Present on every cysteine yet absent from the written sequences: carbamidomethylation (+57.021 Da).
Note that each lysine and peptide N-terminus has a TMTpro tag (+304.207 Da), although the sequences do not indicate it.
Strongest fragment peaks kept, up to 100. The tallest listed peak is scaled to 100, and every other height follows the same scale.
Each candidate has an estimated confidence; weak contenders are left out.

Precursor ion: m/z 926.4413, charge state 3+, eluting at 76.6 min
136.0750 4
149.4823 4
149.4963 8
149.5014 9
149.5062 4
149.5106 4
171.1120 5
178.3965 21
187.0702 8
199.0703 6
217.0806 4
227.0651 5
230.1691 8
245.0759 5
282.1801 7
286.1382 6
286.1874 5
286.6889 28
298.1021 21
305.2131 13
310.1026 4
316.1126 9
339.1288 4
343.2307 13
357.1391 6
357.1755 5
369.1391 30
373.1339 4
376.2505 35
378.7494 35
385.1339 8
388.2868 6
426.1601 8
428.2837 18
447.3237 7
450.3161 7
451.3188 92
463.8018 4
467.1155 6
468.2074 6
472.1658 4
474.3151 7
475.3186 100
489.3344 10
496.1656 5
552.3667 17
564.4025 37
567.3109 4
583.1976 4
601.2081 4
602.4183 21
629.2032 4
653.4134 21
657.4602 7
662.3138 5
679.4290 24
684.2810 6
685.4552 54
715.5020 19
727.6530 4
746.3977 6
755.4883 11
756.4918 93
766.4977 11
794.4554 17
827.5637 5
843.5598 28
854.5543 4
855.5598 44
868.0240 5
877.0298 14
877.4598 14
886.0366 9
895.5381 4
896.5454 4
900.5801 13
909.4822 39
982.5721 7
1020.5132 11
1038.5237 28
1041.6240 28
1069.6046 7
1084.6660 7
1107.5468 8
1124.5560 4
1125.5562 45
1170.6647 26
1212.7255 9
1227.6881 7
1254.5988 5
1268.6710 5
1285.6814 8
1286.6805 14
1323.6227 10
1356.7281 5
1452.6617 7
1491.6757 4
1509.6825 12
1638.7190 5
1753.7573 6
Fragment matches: [(451.3188, "y1"), (564.4025, "y2"), (679.4290, "y3"), (794.4554, "y4"), (909.4822, "y5"), (1038.5237, "y6"), (1125.5562, "y7"), (1254.5988, "y8"), (376.2505, "b1"), (475.3186, "b2"), (685.4552, "b4"), (756.4918, "b5"), (855.5598, "b6"), (1041.6240, "b8"), (1170.6647, "b9"), (1227.6881, "b10"), (1356.7281, "b11"), (1020.5132, "y6-H2O"), (1107.5468, "y7-H2O"), (1323.6227, "y9-H3PO4"), (662.3138, "y9-H3PO4++"), (1452.6617, "y10-H3PO4"), (1509.6825, "y11-H3PO4"), (1638.7190, "y12-H3PO4"), (1753.7573, "y13-H3PO4"), (447.3237, "a2"), (657.4602, "a4"), (827.5637, "a6"), (171.1120, "internal AV"), (187.0702, "internal AD"), (199.0703, "internal ES-H2O"), (217.0806, "internal ES"), (227.0651, "internal DE-H2O"), (245.0759, "internal DE"), (282.1801, "internal PIA"), (286.1382, "internal VAD"), (298.1021, "internal ADE-H2O"), (316.1126, "internal ADE"), (357.1755, "internal AVAD"), (373.1339, "internal ADEG"), (567.3109, "internal PIAVAD"), (305.2131, "intact tag")]
Plausible peptides:
#1 AVPIAVADEGES(+79.97)ESEDDDLK | 0.90
Mods: phosphorylation on S12
Molecular formula: C102[13C]14H188N23[15N]4O48P
Share of listed intensity explained: 61%
Cleavages seen: 17 of 19
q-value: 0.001
From protein: Ubiquitin carboxyl-terminal hydrolase 20 (USP20, Q9Y2K6)
Position in protein: 121-140
Protein's organism: Homo sapiens
Observed mass: 2776.302 Da
Order not fixed by the main ion series: P3-I4, A7-D8

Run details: The sample was sourced from Homo sapiens. The study examines the dependency of acute leukemia cells on noncanonical PI3Kγ signaling, including PAK1 as a substrate, and the effects of the PI3Kγ inhibitor eganelisib. These runs are two injections of one TMTpro-18plex multiplexed phosphopeptide-enriched sample, so the conditions are mixed within each run. Recorded for this sample: extract: phosphopeptide enrichment (Fe-NTA). The digestion used trypsin. The spectra come from Orbitrap Fusion Lumos, and fragmentation was by HCD.